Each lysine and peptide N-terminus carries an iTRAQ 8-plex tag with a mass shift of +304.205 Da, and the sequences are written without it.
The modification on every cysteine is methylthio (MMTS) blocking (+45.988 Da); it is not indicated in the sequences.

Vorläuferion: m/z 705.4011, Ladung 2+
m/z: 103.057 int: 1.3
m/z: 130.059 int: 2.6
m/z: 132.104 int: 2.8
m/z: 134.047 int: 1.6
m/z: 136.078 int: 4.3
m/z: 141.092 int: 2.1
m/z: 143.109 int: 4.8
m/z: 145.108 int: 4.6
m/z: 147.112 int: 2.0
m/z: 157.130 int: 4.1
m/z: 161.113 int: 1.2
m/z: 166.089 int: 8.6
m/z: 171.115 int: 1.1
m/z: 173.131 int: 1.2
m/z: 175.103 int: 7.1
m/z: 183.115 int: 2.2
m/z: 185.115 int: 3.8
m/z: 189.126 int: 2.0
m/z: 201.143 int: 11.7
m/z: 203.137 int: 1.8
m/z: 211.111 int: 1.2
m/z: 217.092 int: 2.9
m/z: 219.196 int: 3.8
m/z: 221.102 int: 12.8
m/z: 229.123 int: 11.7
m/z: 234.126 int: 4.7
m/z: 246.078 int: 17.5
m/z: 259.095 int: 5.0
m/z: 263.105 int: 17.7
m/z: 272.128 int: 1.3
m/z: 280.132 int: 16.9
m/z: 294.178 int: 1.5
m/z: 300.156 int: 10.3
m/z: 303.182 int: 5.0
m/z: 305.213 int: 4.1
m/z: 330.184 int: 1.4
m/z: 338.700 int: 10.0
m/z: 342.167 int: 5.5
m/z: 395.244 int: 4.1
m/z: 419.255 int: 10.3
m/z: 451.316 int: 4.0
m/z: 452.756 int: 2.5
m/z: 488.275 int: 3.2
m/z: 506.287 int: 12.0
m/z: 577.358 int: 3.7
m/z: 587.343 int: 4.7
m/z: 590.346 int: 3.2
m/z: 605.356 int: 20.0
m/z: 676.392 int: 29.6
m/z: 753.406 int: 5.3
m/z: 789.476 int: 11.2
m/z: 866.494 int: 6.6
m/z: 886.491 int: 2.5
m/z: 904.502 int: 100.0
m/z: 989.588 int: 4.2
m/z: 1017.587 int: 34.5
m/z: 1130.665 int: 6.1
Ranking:
1. NSVALDIINF, probability 99%
Modified residues: only the fixed ones
Monoisotopic mass: 1408.7869 Da
Explained intensity: 64%
Cleavages seen: 9 of 9
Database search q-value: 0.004
Measured neutral mass: 1408.788 Da
Peptide ends: one end was not made by the enzyme
Residues the ladder does not order: none
Fragment matches:
b6 904.502
b7 1017.587
b4 676.392
b3 605.356
y2-NH3 263.105
y2 280.132
b2 506.287
b5 789.476
internal ALD 300.156
b1 419.255
y1 166.089
b8 1130.665
b3-H2O 587.343
a7 989.588
intact tag 305.213
a3 577.358
b2-H2O 488.275
b6-H2O 886.491
internal VA 171.115

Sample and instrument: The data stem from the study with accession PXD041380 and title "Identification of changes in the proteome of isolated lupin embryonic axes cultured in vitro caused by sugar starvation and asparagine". The study covers Lupinus albus and Lupinus mutabilis. Sample details: material: embryonic axes; time: 96 h in vitro culture; medium: Heller medium. Proteolytic enzyme: trypsin. Recorded on Q Exactive.